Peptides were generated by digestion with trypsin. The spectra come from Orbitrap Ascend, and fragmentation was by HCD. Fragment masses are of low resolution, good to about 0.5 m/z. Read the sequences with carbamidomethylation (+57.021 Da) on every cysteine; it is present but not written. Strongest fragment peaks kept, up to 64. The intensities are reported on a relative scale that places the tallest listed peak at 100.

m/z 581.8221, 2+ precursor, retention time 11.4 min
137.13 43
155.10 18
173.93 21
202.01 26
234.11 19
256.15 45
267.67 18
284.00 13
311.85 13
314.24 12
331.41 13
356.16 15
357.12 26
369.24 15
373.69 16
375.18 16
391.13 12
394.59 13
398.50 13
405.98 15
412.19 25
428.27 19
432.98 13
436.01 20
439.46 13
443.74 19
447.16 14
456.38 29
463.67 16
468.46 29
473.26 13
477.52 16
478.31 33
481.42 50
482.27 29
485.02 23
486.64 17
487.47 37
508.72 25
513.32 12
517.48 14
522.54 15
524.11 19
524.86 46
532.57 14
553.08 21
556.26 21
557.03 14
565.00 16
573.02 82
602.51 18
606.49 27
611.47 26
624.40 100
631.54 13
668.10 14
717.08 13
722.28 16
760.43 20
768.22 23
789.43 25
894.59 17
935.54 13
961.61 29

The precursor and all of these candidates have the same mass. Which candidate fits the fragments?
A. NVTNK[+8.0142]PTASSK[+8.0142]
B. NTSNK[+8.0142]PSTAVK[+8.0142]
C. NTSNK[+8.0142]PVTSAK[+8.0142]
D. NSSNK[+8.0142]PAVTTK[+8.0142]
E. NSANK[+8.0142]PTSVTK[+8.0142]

The peptide is NSSNK[+8.0142]PAVTTK[+8.0142] (D). b and y ions with a match: 4 for A, 6 for B, 6 for C, 10 for D and 6 for E.

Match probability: 99%
Fragment ions: 155.10 (y1) | 256.15 (y2) | 357.12 (y3) | 456.38 (y4) | 624.40 (y6) | 760.43 (y7) | 961.61 (y9) | 481.42 (y9++) | 524.86 (y10++) | 202.01 (b2) | 137.13 (y1-H2O) | 789.43 (b8-NH3) | 375.18 (a4) | 573.02 (parent-H2O++)